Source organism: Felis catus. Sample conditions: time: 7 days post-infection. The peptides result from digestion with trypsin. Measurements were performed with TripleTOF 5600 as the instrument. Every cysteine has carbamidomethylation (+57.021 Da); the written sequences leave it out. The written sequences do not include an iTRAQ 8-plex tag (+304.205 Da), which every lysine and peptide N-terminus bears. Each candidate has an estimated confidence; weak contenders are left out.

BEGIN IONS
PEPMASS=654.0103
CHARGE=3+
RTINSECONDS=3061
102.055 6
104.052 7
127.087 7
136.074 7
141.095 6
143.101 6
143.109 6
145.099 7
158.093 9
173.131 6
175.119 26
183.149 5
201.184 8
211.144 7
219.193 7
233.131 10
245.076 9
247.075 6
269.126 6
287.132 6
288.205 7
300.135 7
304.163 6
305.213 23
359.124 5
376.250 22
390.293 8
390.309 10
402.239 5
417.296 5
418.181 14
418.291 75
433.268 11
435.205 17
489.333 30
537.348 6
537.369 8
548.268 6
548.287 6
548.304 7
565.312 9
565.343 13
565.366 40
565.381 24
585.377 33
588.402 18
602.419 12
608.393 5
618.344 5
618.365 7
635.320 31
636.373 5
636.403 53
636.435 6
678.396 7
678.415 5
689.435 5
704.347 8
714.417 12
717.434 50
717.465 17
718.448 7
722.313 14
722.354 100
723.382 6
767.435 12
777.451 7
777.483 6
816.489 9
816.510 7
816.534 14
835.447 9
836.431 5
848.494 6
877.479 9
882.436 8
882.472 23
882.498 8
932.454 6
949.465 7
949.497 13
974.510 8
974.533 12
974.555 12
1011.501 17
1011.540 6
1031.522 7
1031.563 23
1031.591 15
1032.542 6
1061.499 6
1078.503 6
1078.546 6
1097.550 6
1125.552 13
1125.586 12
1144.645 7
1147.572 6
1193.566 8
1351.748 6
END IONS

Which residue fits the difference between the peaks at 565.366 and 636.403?
Here the gap is 71.037, a match for alanine (A) with its residue mass of 71.037.

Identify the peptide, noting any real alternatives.
IFAMDENLSSIMER [0.99]

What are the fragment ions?
175.119 y1; 304.163 y2; 435.205 y3; 548.287 y4; 635.320 y5; 722.354 y6; 835.447 y7; 949.465 y8; 1078.503 y9; 1193.566 y10; 418.291 b1; 565.366 b2; 636.403 b3; 767.435 b4; 882.472 b5; 1011.501 b6; 1125.552 b7; 158.093 y1-NH3; 287.132 y2-NH3; 418.181 y3-NH3; 704.347 y6-H2O; 932.454 y8-NH3; 1061.499 y9-NH3; 390.309 a1; 537.369 a2; 245.076 int DE; 247.075 int MD; 102.055 imm E; 104.052 imm M; 305.213 tag ion

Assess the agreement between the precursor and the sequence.
The error is +17.4 ppm relative to the theoretical m/z of 653.9989.

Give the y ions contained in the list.
y1, y2, y3, y4, y5, y6, y7, y8, y9 and y10.